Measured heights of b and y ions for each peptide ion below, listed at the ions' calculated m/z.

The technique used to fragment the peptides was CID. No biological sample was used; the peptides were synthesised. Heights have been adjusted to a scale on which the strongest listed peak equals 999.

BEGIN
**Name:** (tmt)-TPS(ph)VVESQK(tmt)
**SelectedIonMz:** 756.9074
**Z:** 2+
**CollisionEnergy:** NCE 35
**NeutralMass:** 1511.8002
mass       Height     assignment
331.218    999        b1
376.276    350        y1
410.242    40         y5++
428.271    50         b2
504.334    170        y2
543.276    130        y7++
591.366    719        y3
595.269    110        b3
694.337    130        b4
720.409    609        y4
793.406    270        b5
819.477    719        y5
918.546    699        y6
922.448    300        b6
1009.480   20         b7
1085.544   659        y7
1137.539   70         b8
1182.597   729        y8
END

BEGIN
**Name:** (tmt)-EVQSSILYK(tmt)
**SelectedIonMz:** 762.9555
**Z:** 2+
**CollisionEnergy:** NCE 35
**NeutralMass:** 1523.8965
mass       Height     assignment
359.213    699        b1
376.276    579        y1
458.281    450        b2
539.339    989        y2
586.340    649        b3
652.423    999        y3
673.372    390        b4
765.507    30         y4
852.539    509        y5
873.488    619        b6
939.571    869        y6
986.572    959        b7
1067.630   639        y7
1149.635   440        b8
1166.698   689        y8
END

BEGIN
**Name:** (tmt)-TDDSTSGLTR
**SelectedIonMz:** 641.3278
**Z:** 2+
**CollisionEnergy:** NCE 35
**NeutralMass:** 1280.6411
mass       Height     assignment
276.167    30         y2
331.218    50         b1
361.196    30         y7++
446.245    440        b2
476.223    20         y9++
533.304    150        y5
561.272    869        b3
634.352    110        y6
648.304    40         b4
721.384    999        y7
749.352    50         b5
836.383    500        b6
893.405    100        b7
951.438    110        y9
1006.489   140        b8
1107.537   130        b9
END

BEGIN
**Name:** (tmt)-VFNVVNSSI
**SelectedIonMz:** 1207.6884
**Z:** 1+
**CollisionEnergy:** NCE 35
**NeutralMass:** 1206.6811
mass       Height     assignment
476.307    160        b2
590.350    599        b3
689.418    919        b4
788.487    999        b5
879.457    30         y8
902.530    749        b6
989.562    689        b7
1076.594   539        b8
END

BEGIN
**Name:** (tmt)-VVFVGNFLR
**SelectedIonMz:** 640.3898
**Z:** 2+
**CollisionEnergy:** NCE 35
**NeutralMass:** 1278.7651
mass       Height     assignment
288.203    20         y2
329.239    519        b1
428.307    350        b2
435.271    30         y3
549.314    30         y4
575.375    380        b3
606.336    270        y5
674.444    280        b4
705.404    190        y6
731.465    120        b5
845.508    360        b6
852.473    549        y7
951.541    999        y8
992.577    320        b7
1105.661   220        b8
END

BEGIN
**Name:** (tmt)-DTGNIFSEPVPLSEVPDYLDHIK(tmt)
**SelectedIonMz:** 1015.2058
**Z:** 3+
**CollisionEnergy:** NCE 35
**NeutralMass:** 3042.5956
mass       Height     assignment
313.713    30         y3++
345.197    10         b1
376.276    150        y1
427.768    10         y5++
489.360    80         y2
509.300    100        y6++
566.814    20         y7++
615.340    260        y8++
617.309    80         b4
626.419    150        y3
664.874    110        y9++
729.396    30         y10++
730.393    220        b5
741.446    110        y4
772.912    60         y11++
854.530    100        y5
877.462    500        b6
927.514    10         y14++
964.494    70         b7
976.041    110        y15++
1017.593   40         y6
1084.078   30         y17++
1093.536   509        b8
1132.620   50         y7
1157.612   40         y18++
1190.589   20         b9
1214.154   20         y19++
1229.673   999        y8
1271.176   30         y20++
1278.129   40         b21++
1289.657   779        b10
1328.741   110        y9
1334.671   100        b22++
1350.210   20         y22++
1457.784   50         y10
1499.794   40         b12
1544.816   70         y11
1657.900   10         y12
1715.869   50         b14
1754.953   110        y13
1814.937   100        b15
END

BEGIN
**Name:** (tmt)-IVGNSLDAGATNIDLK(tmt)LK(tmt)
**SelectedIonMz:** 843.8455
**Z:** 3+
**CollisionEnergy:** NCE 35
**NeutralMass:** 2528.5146
mass       Height     assignment
343.254    191        b1
376.276    276        y1
423.812    64         y3++
442.323    128        b2
480.355    553        y4++
489.360    191        y2
499.344    64         b3
537.868    64         y5++
594.410    106        y6++
613.387    85         b4
651.431    42         y7++
700.419    149        b5
701.955    106        y8++
737.474    106        y9++
765.985    213        y10++
801.503    999        y11++
813.503    319        b6
846.618    42         y3
859.017    64         y12++
915.559    85         y13++
928.530    425        b7
959.075    64         y14++
959.702    191        y4
999.567    149        b8
1016.096   85         y15++
1021.088   170        b16++
1044.607   319        y16++
1056.589   85         b9
1074.729   170        y5
1077.630   298        b17++
1094.141   255        y17++
1127.626   64         b10
1187.813   595        y6
1228.673   42         b11
1301.856   42         y7
1342.716   42         b12
1402.903   42         y8
1455.800   42         b13
1530.962   106        y10
1570.827   213        b14
END

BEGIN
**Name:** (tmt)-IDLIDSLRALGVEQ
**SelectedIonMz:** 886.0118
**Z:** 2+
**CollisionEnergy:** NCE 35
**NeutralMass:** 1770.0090
mass       Height     assignment
343.254    60         b1
386.719    10         y7++
458.281    380        b2
571.365    100        b3
578.350    60         b8++
613.869    20         b9++
616.330    10         y6
670.411    90         b10++
684.449    100        b4
698.922    60         b11++
748.456    160        b12++
772.431    80         y7
799.476    999        b5
812.977    789        b13++
972.547    989        y9
999.592    50         b7
1087.574   90         y10
1155.693   30         b8
1200.658   90         y11
1226.731   10         b9
1313.742   300        y12
1339.815   20         b10
1428.769   120        y13
1495.905   30         b12
1624.947   20         b13
END

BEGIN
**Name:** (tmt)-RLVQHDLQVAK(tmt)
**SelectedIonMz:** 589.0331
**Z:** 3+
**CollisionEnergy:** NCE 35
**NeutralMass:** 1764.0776
mass       Height     assignment
363.745    31         b4++
376.276    200        y1
386.271    31         b1
432.274    184        b5++
447.313    553        y2
489.788    999        b6++
499.355    31         b2
520.309    61         y7++
546.381    938        y3
598.424    31         b3
610.359    938        b8++
659.893    430        b9++
674.440    246        y4
690.414    15         y10++
695.412    154        b10++
726.482    77         b4
787.524    461        y5
863.541    31         b5
902.551    77         y6
978.568    31         b6
1091.652   15         b7
END

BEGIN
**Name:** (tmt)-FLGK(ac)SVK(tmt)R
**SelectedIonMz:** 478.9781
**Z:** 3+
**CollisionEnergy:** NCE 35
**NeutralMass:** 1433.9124
mass       Height     assignment
175.119    150        y1
266.692    10         y2++
316.226    20         y3++
359.742    110        y4++
377.239    170        b1
402.744    80         b5++
444.795    100        y5++
452.279    10         b6++
473.306    639        y6++
490.323    90         b2
529.848    270        y7++
532.377    20         y2
547.344    100        b3
631.445    999        y3
717.450    150        b4
718.477    90         y4
804.482    90         b5
903.550    30         b6
945.604    20         y6
END

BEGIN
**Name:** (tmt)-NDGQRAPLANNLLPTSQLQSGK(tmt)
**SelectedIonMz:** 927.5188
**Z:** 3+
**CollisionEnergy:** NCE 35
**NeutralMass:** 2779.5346
mass       Height     assignment
344.213    20         b1
376.276    20         y1
433.297    70         y2
436.233    10         b6++
459.240    170        b2
520.329    160        y3
541.301    20         b8++
576.820    30         b9++
587.835    190        y9++
633.841    40         b10++
644.320    50         b4
648.388    170        y4
690.863    470        b11++
747.405    869        b12++
761.472    140        y5
800.421    20         b5
803.947    879        b13++
852.473    20         b14++
871.458    40         b6
889.530    60         y6
902.997    20         b15++
907.023    30         y15++
946.513    20         b16++
955.549    20         y16++
976.562    80         y7
1010.542   70         b17++
1067.084   160        b18++
1069.118   10         y18++
1077.610   40         y8
1081.595   20         b8
1131.114   160        b19++
1152.632   60         b9
1161.658   350        y20++
1174.663   999        y9
1219.172   20         y21++
1266.675   20         b10
1287.747   110        y10
1380.718   20         b11
1400.831   20         y11
1493.802   40         b12
1606.886   190        b13
END

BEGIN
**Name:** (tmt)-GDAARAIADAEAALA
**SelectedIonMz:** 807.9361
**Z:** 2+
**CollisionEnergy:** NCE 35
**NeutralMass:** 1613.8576
mass       Height     assignment
473.256    220        b3
474.256    60         y5
478.280    20         b8++
535.793    20         b9++
544.293    160        b4
545.293    70         y6
571.312    320        b10++
571.812    360        y12++
607.330    10         y13++
635.833    240        b11++
660.320    50         y7
664.844    10         y14++
671.352    190        b12++
700.394    20         b5
706.870    999        b13++
731.357    70         y8
763.412    899        b14++
771.431    30         b6
955.552    20         b8
1071.579   20         y11
1141.616   20         b10
1142.616   160        y12
1270.659   20         b11
1341.696   20         b12
1412.733   30         b13
END

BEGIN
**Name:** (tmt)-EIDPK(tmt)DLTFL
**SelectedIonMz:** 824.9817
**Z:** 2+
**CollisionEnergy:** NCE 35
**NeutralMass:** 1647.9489
mass       Height     assignment
359.213    80         b1
472.297    60         b2
521.321    20         b5++
578.834    749        b6++
587.324    999        b3
635.376    100        b7++
645.879    20         y9++
685.900    170        b8++
759.434    400        b9++
1062.640   909        y7
1177.667   50         y8
1290.751   40         y9
END